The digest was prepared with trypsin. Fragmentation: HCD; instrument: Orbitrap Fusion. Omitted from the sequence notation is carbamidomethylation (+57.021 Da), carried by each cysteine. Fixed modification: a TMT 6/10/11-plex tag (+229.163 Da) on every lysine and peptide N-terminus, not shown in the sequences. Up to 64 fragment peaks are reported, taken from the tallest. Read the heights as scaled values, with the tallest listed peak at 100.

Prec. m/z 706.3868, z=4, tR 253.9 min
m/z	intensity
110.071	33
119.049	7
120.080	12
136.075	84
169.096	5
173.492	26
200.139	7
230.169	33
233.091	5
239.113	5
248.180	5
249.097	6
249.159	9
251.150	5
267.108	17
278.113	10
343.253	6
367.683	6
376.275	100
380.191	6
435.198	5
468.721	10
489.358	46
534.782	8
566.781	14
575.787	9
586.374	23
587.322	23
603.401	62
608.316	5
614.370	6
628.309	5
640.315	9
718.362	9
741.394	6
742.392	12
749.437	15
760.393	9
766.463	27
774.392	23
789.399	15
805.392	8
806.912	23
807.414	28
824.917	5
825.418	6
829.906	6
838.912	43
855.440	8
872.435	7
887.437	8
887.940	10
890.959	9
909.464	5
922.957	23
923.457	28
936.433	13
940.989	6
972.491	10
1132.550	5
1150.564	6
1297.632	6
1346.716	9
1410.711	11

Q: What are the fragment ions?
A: y1 376.275; immonium Y 136.075; y3 603.401; y2 489.358; b12^2 838.912; intact tag 230.169; immonium H 110.071; b14^2 13C 923.457; y4 766.463; b11^2 774.392; b14^2 922.957; y3-17 586.374; b3 587.322; internal HE 267.108; b5 789.399; y4-17 749.437; b6 936.433; immonium F 120.080; b10 1410.711; b15^2 972.491; b13^2 13C 887.940; internal YN 278.113; b4 718.362; b10-64 1346.716; b13^2 887.437; b6-64 872.435; internal HE-18 249.097; b8 1150.564; b12-18^2 829.906; internal LHE 380.191; b1 343.253; b9 1297.632; internal HEPA 435.198; b8-18 1132.550; internal LH 251.150; internal HE-28 239.113; internal PA 169.096

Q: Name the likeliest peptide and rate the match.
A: {"IEDMAM(+15.99)LTFLHEPAVLYNLK": "fairly high, 85%", "IEDM(+15.99)AMLTFLHEPAVLYNLK": "very low, 10%"}
Too few site-determining ions to place the modification firmly.

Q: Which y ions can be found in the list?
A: y1, y2, y3 and y4.